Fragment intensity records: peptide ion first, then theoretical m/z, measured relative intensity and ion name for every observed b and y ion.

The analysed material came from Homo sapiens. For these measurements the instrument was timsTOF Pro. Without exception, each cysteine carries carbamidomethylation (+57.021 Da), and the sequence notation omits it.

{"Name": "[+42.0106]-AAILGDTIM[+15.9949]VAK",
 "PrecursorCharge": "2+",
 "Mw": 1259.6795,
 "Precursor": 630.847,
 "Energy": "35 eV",
 "peaks": [[298.176,70,"b3"],[411.260,100,"b4"],[464.254,45,"y4"],[577.338,77,"y5"],[678.385,41,"y6"],[793.412,47,"y7"],[850.434,49,"y8"],[963.518,48,"y9"]]}

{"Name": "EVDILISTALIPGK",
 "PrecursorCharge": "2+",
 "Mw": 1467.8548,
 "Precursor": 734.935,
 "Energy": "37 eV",
 "peaks": [[204.134,55,"y2"],[301.187,40,"y3"],[344.145,59,"b3"],[414.271,26,"y4"],[457.229,34,"b4"],[570.313,52,"b5"],[598.392,41,"y6"],[683.397,63,"b6"],[699.440,23,"y7"],[786.472,58,"y8"],[899.556,100,"y9"],[942.514,41,"b9"],[1012.640,50,"y10"],[1125.724,43,"y11"]]}

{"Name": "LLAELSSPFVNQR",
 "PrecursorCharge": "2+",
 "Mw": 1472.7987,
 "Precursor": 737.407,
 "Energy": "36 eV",
 "peaks": [[227.175,52,"b2"],[427.255,46,"b4"],[540.339,100,"b5"],[760.410,51,"y6"],[847.442,42,"y7"],[934.474,41,"y8"],[1047.558,58,"y9"],[1247.638,36,"y11"]]}

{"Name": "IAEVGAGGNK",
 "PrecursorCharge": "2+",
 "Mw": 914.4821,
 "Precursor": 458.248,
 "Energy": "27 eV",
 "peaks": [[314.171,30,"b3"],[318.177,40,"y3"],[375.199,29,"y4"],[446.236,30,"y5"],[503.257,51,"y6"],[541.298,8,"b6"],[602.326,71,"y7"],[731.368,47,"y8"],[802.405,100,"y9"]]}

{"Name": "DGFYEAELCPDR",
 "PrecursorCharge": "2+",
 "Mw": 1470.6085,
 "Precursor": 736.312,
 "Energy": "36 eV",
 "peaks": [[483.187,58,"b4"],[547.229,60,"y4"],[612.230,42,"b5"],[660.313,39,"y5"],[789.356,52,"y6"],[812.310,50,"b7"],[860.393,100,"y7"],[925.394,46,"b8"],[989.436,47,"y8"],[1152.499,29,"y9"]]}

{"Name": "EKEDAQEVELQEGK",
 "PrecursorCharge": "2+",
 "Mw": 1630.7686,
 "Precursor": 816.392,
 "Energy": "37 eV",
 "peaks": [[204.134,100,"y2"],[333.177,64,"y3"],[387.187,70,"b3"],[461.235,28,"y4"],[502.214,77,"b4"],[573.251,50,"b5"],[574.320,53,"y5"],[703.362,53,"y6"],[802.430,55,"y7"],[830.353,69,"b7"],[929.421,30,"b8"],[931.473,48,"y8"],[1059.532,50,"y9"],[1130.569,38,"y10"],[1171.548,5,"b10"],[1245.596,19,"y11"],[1299.606,35,"b11"],[1374.638,7,"y12"],[1485.670,19,"b13"]]}

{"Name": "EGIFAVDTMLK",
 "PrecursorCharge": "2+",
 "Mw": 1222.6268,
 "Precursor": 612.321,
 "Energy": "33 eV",
 "peaks": [[492.285,100,"y4"],[607.312,48,"y5"],[706.380,43,"y6"],[777.417,35,"y7"],[924.486,83,"y8"]]}

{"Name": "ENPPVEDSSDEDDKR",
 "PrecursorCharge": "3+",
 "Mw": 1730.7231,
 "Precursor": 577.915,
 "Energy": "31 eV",
 "peaks": [[244.093,39,"b2"],[303.214,29,"y2"],[418.241,41,"y3"],[476.204,36,"y8²⁺"],[533.268,34,"y4"],[533.718,22,"y9²⁺"],[537.267,39,"b5"],[647.773,39,"y11²⁺"],[662.310,61,"y5"],[696.300,36,"y12²⁺"],[744.826,100,"y13²⁺"],[864.369,33,"y7"],[1066.428,21,"y9"],[1195.471,33,"y10"]]}

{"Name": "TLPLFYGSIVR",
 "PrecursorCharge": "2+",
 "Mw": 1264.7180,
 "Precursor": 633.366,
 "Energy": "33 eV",
 "peaks": [[474.303,35,"y4"],[531.325,100,"y5"],[694.388,32,"y6"],[841.457,55,"y7"],[954.541,7,"y8"],[1051.594,65,"y9"]]}

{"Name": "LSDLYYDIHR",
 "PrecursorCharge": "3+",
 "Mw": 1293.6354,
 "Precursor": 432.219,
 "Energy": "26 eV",
 "peaks": [[316.150,80,"b3"],[425.262,57,"y3"],[540.289,61,"y4"],[703.352,100,"y5"],[866.416,61,"y6"],[979.500,67,"y7"]]}

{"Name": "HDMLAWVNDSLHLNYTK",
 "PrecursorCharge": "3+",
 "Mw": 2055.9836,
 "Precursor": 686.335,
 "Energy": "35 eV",
 "peaks": [[384.134,31,"b3"],[388.208,88,"y6²⁺"],[411.224,20,"y3"],[488.267,54,"y8²⁺"],[497.218,44,"b4"],[525.267,36,"y4"],[568.255,100,"b5"],[638.351,56,"y5"],[652.336,42,"y11²⁺"],[745.375,52,"y12²⁺"],[754.334,58,"b6"],[775.410,34,"y6"],[780.894,36,"y13²⁺"],[823.891,49,"b14²⁺"],[853.403,56,"b7"],[905.422,44,"b15²⁺"],[1090.553,10,"y9"],[1204.596,69,"y10"]]}

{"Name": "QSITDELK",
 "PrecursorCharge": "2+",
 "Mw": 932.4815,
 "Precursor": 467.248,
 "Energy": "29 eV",
 "peaks": [[260.197,31,"y2"],[389.239,63,"y3"],[430.230,26,"b4"],[504.266,100,"y4"],[605.314,65,"y5"],[674.299,37,"b6"],[718.398,39,"y6"],[787.383,49,"b7"],[805.430,84,"y7"]]}

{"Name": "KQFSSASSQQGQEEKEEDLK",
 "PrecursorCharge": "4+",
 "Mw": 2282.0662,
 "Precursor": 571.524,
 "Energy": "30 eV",
 "peaks": [[260.197,62,"y2"],[325.169,99,"b6²⁺"],[381.206,95,"y6²⁺"],[504.266,50,"y4"],[578.293,47,"b5"],[602.788,80,"y10²⁺"],[633.309,41,"y5"],[649.330,49,"b6"],[666.818,36,"y11²⁺"],[736.362,51,"b7"],[774.363,100,"y13²⁺"],[823.394,41,"b8"],[890.447,61,"y7"],[1012.446,72,"b18²⁺"],[1019.489,65,"y8"]]}

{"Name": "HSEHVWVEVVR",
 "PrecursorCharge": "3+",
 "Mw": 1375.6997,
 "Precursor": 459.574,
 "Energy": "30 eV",
 "peaks": [[225.098,20,"b2"],[246.104,32,"b4²⁺"],[274.187,14,"y2"],[354.141,65,"b3"],[373.256,14,"y3"],[491.200,100,"b4"],[502.298,31,"y4"],[502.733,22,"b8²⁺"],[512.290,23,"y8²⁺"],[590.268,47,"b5"],[601.367,30,"y5"],[776.347,15,"b6"],[787.446,17,"y6"],[886.515,18,"y7"],[1004.458,12,"b8"],[1023.573,13,"y8"]]}